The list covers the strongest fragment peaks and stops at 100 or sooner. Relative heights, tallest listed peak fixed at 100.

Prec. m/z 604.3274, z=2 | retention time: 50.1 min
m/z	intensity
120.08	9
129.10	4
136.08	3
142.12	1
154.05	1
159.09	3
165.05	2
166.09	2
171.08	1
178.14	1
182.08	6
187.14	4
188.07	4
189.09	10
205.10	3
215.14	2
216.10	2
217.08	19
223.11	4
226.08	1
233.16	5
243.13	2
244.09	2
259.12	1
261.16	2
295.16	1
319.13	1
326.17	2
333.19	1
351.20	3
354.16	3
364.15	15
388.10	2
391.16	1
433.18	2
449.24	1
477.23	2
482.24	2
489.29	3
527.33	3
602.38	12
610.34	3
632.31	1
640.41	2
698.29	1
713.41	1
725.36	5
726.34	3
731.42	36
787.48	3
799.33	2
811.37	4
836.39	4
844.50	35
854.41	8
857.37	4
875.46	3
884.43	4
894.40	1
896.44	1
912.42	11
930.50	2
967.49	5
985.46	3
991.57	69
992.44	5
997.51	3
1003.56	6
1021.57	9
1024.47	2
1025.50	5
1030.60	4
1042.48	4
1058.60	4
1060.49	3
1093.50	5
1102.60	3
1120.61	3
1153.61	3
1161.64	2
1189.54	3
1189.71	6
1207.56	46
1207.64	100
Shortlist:
- SEFIELRKW: 99%
Share of listed intensity explained: 61%
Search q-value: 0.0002
Protein: SET domain-containing protein 4 (SETD4, Q9NVD3)
Location: 31-39
Species: Homo sapiens
Order not shown by the fragments: none
Labelled peaks: 1207.64: p; 991.57: y7; 731.42: y5; 844.50: y6; 217.08: b2; 364.15: b3; 602.38: y4; 189.09: a2; 120.08: imm. F; 1003.56: b8; 233.16: internal FI-CO; 1120.61: y8; 1102.60: y8-H2O; 205.10: y1; 159.09: imm. W; 875.46: b7; 489.29: y3; 527.33: internal ELRK; 477.23: b4; 215.14: internal IE-CO; 261.16: internal FI; 243.13: internal IE; 713.41: y5-H2O; 333.19: y2; 449.24: a4

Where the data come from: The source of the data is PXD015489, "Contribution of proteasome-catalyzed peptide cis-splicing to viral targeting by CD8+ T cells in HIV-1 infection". Organism: Homo sapiens. Sample conditions: strain: C8166; material: T cell line cells; treatment: HIV-1 IIIB infection; extract: HLA class I-bound peptides (W6/32 immunoprecipitation). The samples were not digested with a protease. MS/MS acquired on Orbitrap Fusion Lumos.